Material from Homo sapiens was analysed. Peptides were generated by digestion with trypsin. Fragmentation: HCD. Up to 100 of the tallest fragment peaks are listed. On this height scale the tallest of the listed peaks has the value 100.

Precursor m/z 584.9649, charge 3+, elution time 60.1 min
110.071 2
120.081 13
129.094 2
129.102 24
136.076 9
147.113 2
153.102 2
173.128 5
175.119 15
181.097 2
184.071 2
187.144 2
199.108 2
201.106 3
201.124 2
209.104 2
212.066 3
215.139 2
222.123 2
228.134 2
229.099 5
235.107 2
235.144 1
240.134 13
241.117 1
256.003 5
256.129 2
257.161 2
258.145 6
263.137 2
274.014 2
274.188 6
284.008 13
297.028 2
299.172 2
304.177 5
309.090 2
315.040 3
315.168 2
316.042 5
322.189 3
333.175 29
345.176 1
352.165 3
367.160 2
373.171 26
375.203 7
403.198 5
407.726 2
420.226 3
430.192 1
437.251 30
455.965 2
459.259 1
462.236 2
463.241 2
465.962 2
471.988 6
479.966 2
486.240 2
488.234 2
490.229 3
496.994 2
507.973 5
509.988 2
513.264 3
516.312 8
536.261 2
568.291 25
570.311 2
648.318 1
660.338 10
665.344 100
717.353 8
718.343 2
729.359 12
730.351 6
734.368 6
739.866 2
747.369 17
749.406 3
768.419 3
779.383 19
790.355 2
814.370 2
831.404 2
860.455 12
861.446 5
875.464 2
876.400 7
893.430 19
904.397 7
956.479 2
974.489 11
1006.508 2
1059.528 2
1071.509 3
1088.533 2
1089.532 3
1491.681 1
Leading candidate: KEPTGFSLNNPMYVR (near certain)
PTMs: none; Chemical formula: C78H121N21O23S; Error: +3.6 ppm; Matched intensity: 67%; Cleavages seen: 11 of 14; Protein: Stabilizer of axonemal microtubules 4 (SAXO4, Q7Z5V6); Organism: Homo sapiens; Observed mass: 1751.873 Da; Stretches of unproven order: K1-E2, P3-G5
Fragment assignments: immonium F at 120.081 | immonium Y at 136.076 | int(SL-CO) at 173.128 | y1 at 175.119 | int(PT-H2O) at 181.097 | int(PT) at 199.108 | int(PM-CO) at 201.106 | int(SL) at 201.124 | int(LN) at 228.134 | int(PM) at 229.099 | int(FS) at 235.107 | int(YV-CO) at 235.144 | b2-H2O at 240.134 | b2-NH3 at 241.117 | int(PTG) at 256.129 | y2-NH3 at 257.161 | b2 at 258.145 | int(YV) at 263.137 | y2 at 274.188 | int(SLN) at 315.168 | y5²⁺ at 333.175 | int(PTGF) at 403.198 | y3-NH3 at 420.226 | y3 at 437.251 | int(FSLN) at 462.236 | int(PTGFS) at 490.229 | b5 at 513.264 | b10-NH3²⁺ at 536.261 | y4 at 568.291 | y5-NH3 at 648.318 | b6 at 660.338 | y5 at 665.344 | b7-H2O at 729.359 | b7-NH3 at 730.351 | y13-NH3²⁺ at 739.866 | b7 at 747.369 | y6 at 779.383 | b8 at 860.455 | y7-NH3 at 876.400 | y7 at 893.430 | b9-H2O at 956.479 | b9 at 974.489 | y8 at 1006.508 | b10-NH3 at 1071.509 | b10 at 1088.533 | b10 13C at 1089.532